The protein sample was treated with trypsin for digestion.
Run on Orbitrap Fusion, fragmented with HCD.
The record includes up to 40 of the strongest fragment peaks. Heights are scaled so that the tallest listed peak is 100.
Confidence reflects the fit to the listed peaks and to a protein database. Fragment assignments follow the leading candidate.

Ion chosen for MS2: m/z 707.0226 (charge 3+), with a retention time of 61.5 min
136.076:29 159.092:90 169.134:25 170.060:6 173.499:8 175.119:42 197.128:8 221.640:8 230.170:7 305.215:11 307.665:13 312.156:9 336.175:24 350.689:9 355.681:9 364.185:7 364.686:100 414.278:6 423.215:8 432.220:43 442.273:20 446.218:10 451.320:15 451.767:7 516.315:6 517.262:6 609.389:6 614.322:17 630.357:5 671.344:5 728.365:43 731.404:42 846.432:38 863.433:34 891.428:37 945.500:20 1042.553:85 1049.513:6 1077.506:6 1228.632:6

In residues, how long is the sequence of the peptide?
Its length is 16 residues.

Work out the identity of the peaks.
364.686  b5++
159.092  imm(W)
1042.553  y9+
728.365  b5+
731.404  y6+
175.119  y1+
846.432  y7+
891.428  b6+
863.433  a6+
136.076  imm(Y)
169.134  internal PV-CO
336.175  b4++
442.273  b1+
945.500  y8+
614.322  b3+
307.665  b3++
305.215  whole tag
446.218  b6++
312.156  internal PVD
355.681  b5-H2O++
221.640  b1++
197.128  internal PV
1049.513  a7+
414.278  a1+
516.315  y4+
1077.506  b7+
1228.632  y10+
671.344  b4+
630.357  y5+

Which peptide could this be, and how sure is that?
(+304.21)-HGDGGYWPVDTNLIDR [near certain]

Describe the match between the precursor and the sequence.
m/z (calc) = 707.0224; error = +0.2 ppm.

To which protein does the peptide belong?
Netrin receptor DCC (Dcc, Q63155), residues 1057 to 1072.